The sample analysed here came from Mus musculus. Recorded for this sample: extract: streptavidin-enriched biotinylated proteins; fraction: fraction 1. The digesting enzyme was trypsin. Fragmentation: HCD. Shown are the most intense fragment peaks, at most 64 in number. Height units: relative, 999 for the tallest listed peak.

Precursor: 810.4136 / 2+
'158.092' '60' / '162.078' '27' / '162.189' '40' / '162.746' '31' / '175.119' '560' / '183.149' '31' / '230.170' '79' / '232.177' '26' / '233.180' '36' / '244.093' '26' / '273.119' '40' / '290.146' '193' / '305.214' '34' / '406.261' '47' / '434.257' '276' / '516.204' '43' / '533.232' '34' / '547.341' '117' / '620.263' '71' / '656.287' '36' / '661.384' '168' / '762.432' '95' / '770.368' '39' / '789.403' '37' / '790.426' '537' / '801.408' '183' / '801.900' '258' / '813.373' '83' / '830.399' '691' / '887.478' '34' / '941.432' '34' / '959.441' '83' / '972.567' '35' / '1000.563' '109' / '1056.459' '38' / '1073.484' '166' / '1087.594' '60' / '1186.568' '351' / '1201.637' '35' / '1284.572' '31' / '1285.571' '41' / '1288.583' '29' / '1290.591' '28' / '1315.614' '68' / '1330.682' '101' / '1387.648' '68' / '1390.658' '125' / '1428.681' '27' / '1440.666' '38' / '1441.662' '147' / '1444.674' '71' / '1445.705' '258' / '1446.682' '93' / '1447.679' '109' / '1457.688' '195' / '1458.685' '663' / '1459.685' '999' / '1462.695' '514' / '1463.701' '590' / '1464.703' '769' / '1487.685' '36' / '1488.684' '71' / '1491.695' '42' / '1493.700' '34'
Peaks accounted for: 175.119 is y1, 290.146 is y2, 533.232 is y4, 620.263 is y5, 830.399 is y7, 959.441 is y8, 1073.484 is y9, 1186.568 is y10, 434.257 is b1, 547.341 is b2, 661.384 is b3, 790.426 is b4, 887.478 is b5, 1000.563 is b6, 1087.594 is b7, 1201.637 is b8, 1330.682 is b9, 1445.705 is b10, 158.092 is y1-NH3, 273.119 is y2-NH3, 516.204 is y4-NH3, 813.373 is y7-NH3, 941.432 is y8-H2O, 1056.459 is y9-NH3, 1428.681 is b10-NH3, 406.261 is a1, 762.432 is a4, 972.567 is a6, 801.408 is precursor-H2O^2, 801.900 is precursor-NH3^2, 244.093 is NE internal, 656.287 is PLSNED internal, 305.214 is tag ion
Best hit: [+304.2071]-ELNEPLSNEDR (99%)
Mods: a TMTpro tag on the N-terminus | Theoretical neutral mass: 1618.8123 Da | Mass error: +0.2 ppm | Matched intensity: 49% | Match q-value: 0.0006 | Source protein: 14-3-3 protein eta (Ywhah, P68510) | Residues: 32-42 | Protein's organism: Mus musculus | Precursor neutral mass: 1618.813 Da | Termini: one end was not made by the enzyme | Residues whose order the peaks leave open: none